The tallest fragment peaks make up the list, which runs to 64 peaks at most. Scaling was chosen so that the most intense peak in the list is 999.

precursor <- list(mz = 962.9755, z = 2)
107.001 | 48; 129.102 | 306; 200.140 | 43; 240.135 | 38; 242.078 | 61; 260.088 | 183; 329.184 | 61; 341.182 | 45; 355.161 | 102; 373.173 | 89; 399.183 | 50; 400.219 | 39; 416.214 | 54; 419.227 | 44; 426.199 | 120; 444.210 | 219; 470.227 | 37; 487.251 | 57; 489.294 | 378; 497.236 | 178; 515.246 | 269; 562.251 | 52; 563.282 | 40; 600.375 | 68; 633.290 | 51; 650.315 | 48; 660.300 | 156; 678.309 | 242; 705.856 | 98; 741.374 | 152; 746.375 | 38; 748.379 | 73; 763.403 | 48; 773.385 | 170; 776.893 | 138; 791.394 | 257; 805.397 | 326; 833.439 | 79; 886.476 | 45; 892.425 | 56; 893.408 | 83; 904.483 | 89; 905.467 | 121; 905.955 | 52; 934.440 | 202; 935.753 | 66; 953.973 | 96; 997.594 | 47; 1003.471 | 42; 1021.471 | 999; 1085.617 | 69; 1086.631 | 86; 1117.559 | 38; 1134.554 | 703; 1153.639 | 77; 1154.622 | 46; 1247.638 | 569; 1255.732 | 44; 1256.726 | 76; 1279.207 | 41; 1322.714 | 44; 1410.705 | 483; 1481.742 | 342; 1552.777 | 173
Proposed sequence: DGSLAAYLISEGGSDWRK
Confidence in the match: firm, 99%
Precursor mass error: +2.0 ppm; Explained intensity: 84%; Bonds covered: 12 of 17; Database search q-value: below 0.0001; Protein match: prolyl oligopeptidase (Celly_1179, F0RG41); Taxon: Cellulophaga lytica; Observed mass: 1923.936 Da; Stretches of unproven order: G2-S3, G13-D15, W16-K18
Marked peaks: [(129.102, "y1-H2O"), (242.078, "b3-H2O"), (260.088, "b3"), (355.161, "b4-H2O"), (373.173, "b4"), (416.214, "a5"), (419.227, "int. LAAY"), (426.199, "b5-H2O"), (444.210, "b5"), (487.251, "a6"), (489.294, "y3"), (497.236, "b6-H2O"), (515.246, "b6"), (650.315, "a7"), (660.300, "b7-H2O"), (678.309, "b7"), (705.856, "y12(2+)"), (741.374, "y13(2+)"), (748.379, "y6"), (763.403, "a8"), (773.385, "b8-H2O"), (776.893, "y14(2+)"), (791.394, "b8"), (805.397, "y7"), (833.439, "y15(2+)"), (886.476, "b9-H2O"), (904.483, "b9"), (905.467, "y17(2+)"), (934.440, "y8"), (953.973, "prec-H2O(2+)"), (1003.471, "y9-H2O"), (1021.471, "y9"), (1134.554, "y10"), (1247.638, "y11"), (1410.705, "y12"), (1481.742, "y13"), (1552.777, "y14")]
Probable co-eluting peptide: AKEGMFEVPKPLSTLGIGIDSLPDKIK, charge 3, m/z 961.87; its peaks: b2 200.140, b3 329.184, y5 600.375, b8 892.425, y10 1085.617, y12 1255.732

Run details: Species in the dataset: Cellulophaga lytica and Pseudosulfitobacter pseudonitzschiae. The sample: material: cells from agar colonies; medium: RMAR agar (1.2% agar). Proteins were subjected to digestion with trypsin. Mass spectrometer Orbitrap Exploris 480, fragmentation HCD.